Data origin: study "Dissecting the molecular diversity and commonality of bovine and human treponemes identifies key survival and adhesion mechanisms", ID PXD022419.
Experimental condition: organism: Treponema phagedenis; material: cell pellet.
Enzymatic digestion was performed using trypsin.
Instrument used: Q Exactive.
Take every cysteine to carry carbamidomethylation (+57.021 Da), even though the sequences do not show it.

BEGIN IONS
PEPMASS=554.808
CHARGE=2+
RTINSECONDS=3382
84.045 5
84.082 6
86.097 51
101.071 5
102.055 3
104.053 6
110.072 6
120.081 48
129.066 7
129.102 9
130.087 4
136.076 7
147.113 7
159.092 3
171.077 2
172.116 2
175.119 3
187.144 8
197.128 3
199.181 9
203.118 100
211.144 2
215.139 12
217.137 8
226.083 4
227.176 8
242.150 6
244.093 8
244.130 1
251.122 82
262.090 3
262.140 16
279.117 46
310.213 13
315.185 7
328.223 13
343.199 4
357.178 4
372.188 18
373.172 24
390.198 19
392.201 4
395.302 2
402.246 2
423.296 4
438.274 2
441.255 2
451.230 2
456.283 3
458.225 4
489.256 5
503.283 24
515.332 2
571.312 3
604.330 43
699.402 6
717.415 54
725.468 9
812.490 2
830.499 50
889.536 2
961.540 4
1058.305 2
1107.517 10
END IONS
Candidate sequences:
1. FMILTIQDK, 0.99
Modified residues: none
Intensity explained: 76%
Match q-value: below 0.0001
From protein: Crp/Fnr family transcriptional regulator (FUT82_12825, A0A0B7H1V2)
Neutral mass: 1107.601 Da
Residues whose order the peaks leave open: none
Peak identities: 251.122 a2+ | 717.415 y6+ | 86.097 imm. L/I | 830.499 y7+ | 120.081 imm. F | 279.117 b2+ | 604.330 y5+ | 373.172 y3-NH3+ | 503.283 y4+ | 390.198 y3+ | 372.188 y3-H2O+ | 262.140 y2+ | 310.213 internal-ILT-H2O | 328.223 internal-ILT | 215.139 internal-LT | 129.102 y1-H2O+ | 199.181 internal-IL-CO | 187.144 internal-LT-CO | 227.176 internal-IL | 244.093 internal-QD | 147.113 y1+ | 84.082 imm. K-NH3 | 104.053 imm. M | 242.150 internal-IQ | 699.402 y6-H2O+ | 101.071 imm. Q | 84.045 imm. Q-NH3 | 458.225 internal-TIQD | 392.201 b3+ | 130.087 y1-NH3+ | 357.178 internal-IQD | 961.540 y8+ | 343.199 internal-TIQ | 197.128 internal-LT-H2O | 456.283 internal-LTIQ | 812.490 y7-H2O+ | 244.130 y2-H2O+